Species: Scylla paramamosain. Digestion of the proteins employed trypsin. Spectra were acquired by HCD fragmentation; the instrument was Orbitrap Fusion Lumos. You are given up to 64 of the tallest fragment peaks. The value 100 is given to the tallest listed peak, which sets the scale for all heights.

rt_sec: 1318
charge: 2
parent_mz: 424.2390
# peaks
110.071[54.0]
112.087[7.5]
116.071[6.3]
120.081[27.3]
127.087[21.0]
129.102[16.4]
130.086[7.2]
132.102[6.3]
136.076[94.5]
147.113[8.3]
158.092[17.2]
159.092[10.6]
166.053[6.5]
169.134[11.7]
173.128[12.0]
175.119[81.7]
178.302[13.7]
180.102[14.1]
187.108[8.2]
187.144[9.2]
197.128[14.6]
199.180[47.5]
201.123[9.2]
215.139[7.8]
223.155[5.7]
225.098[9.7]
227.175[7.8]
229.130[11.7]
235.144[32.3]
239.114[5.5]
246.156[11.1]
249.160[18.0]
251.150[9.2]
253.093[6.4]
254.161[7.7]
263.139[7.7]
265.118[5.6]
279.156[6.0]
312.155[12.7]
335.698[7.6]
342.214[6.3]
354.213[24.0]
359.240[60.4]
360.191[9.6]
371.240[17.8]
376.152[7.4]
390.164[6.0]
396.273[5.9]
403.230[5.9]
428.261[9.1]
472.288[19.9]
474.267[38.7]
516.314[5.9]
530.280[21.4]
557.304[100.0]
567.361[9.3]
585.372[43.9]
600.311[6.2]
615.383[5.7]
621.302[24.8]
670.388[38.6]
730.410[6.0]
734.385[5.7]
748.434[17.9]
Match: LLM(+15.99)DLAR [almost certain, 99%]
Modified residues: oxidation on M3 | Explained intensity: 40% | Organism: Scylla paramamosain | Observed mass: 846.463 Da | Stretches of unproven order: none
Fragment assignments:
| m/z | ion |
|---|---|
| 175.119 | y1 |
| 246.156 | y2 |
| 359.240 | y3 |
| 474.267 | y4 |
| 621.302 | y5 |
| 734.385 | y6 |
| 227.175 | b2 |
| 158.092 | y1-NH3 |
| 229.130 | y2-NH3 |
| 342.214 | y3-NH3 |
| 557.304 | y5-CH4SO |
| 670.388 | y6-CH4SO |
| 199.180 | a2 |
| 376.152 | int LM(+15.99)D |
| 112.087 | imm(R-NH3) |
Probable co-eluting peptide: LILHHTLHDVIVER, charge 4, m/z 424.50; its peaks: y3 403.230, y4 516.314, y5 615.383, y6 730.410